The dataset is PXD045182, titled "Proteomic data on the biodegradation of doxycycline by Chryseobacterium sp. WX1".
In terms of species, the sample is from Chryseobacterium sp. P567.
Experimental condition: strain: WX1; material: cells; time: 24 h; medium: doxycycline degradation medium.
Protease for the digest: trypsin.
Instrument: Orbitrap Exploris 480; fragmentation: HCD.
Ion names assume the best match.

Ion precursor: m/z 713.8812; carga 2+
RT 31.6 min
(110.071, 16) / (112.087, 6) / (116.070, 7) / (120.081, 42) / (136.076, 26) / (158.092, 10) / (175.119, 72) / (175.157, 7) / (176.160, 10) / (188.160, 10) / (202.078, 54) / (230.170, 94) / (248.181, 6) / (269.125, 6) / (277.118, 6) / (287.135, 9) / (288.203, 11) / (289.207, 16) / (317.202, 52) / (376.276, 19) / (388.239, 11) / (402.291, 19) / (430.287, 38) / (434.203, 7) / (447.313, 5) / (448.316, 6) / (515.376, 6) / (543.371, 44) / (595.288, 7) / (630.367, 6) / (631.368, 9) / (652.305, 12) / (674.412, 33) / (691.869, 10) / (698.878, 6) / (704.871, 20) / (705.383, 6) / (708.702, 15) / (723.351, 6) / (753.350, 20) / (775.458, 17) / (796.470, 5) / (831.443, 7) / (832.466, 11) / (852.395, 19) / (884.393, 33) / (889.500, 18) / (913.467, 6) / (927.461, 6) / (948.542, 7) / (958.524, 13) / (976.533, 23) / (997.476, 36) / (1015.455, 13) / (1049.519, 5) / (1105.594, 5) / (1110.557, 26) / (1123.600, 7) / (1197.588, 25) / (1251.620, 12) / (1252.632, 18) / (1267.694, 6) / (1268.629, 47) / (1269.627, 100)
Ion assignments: {"230.170": "intact tag", "175.119": "y1", "317.202": "b1", "543.371": "b3", "120.081": "F immonium", "430.287": "b2", "997.476": "y9", "884.393": "y8", "674.412": "b4", "1110.557": "y10", "976.533": "b8", "753.350": "y7", "704.871": "prec-H2O 2+", "402.291": "a2", "1252.632": "b10", "889.500": "b7", "775.458": "b5", "289.207": "a1", "958.524": "b8-H2O", "652.305": "y6", "158.092": "y1-NH3", "287.135": "y2-NH3", "595.288": "y5", "948.542": "a8", "434.203": "y3-NH3", "1123.600": "b9", "515.376": "a3", "277.118": "internal-FE", "112.087": "R-NH3 immonium", "1105.594": "b9-H2O"}
Candidates: {"[TMT6plex]-SILMTGGSFER": "50%", "[TMT6plex]-SIIMTGGSFER": "50%"}
These differ only by I and L, which have the same mass.
Precursor neutral mass: 1425.748 Da